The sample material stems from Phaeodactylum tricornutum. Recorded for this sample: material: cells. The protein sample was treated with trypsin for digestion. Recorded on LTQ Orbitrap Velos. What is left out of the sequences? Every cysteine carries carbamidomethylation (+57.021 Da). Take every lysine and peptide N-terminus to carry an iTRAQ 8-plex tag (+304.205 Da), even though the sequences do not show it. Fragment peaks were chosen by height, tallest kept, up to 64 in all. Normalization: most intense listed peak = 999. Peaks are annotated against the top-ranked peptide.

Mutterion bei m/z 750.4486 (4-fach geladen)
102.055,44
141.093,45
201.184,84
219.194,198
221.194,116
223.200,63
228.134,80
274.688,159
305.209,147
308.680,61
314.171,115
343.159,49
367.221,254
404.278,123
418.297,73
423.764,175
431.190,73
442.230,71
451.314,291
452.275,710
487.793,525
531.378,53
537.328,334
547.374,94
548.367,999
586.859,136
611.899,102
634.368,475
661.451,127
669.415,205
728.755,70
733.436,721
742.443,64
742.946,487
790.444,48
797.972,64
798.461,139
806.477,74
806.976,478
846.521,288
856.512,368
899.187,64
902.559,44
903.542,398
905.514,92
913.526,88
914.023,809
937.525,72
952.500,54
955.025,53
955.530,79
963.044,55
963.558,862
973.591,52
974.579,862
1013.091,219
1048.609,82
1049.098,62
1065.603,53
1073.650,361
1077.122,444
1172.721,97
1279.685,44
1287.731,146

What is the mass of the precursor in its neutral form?
The expression (m/z − 1.00728) × 4 evaluates to 2997.765 Da.

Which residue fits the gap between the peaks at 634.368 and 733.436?
Gap 99.068: valine (V), residue mass 99.068.

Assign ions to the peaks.
451.314 y1 +K
548.367 y2 +P
274.688 y2^2
661.451 y3 +L
547.374 y4^2 +K
611.899 y5^2 +E
669.415 y6^2 +D
742.946 y7^2 +F
806.976 y8^2 +Q
856.512 y9^2 +V
914.023 y10^2 +D
963.558 y11^2 +V
1013.091 y12^2 +V
1048.609 y13^2 +A
1077.122 y14^2 +G
404.278 b1 +V
634.368 b3 +TQ[+0.9840]
733.436 b4 +V
846.521 b5 +I
903.542 b6 +G
974.579 b7 +A
1073.650 b8 +V
1172.721 b9 +V
1287.731 b10 +D
797.972 y8-18^2
798.461 y8-17^2
905.514 y10-17^2
228.134 VQ internal
314.171 VVD internal
343.159 DVQ internal
442.230 VDVQ internal
102.055 Imm-E
305.209 cleaved tag

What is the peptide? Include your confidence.
VTQ[+0.9840]VIGAVVDVQFDEKLPK (98%)

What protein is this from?
ATP synthase subunit beta (atpB, B7FS46), residues 28 to 46.

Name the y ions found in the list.
y1, y2, y3, y4, y5, y6, y7, y8, y9, y10, y11, y12, y13 and y14.

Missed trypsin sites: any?
Count: 1. Location: after K16.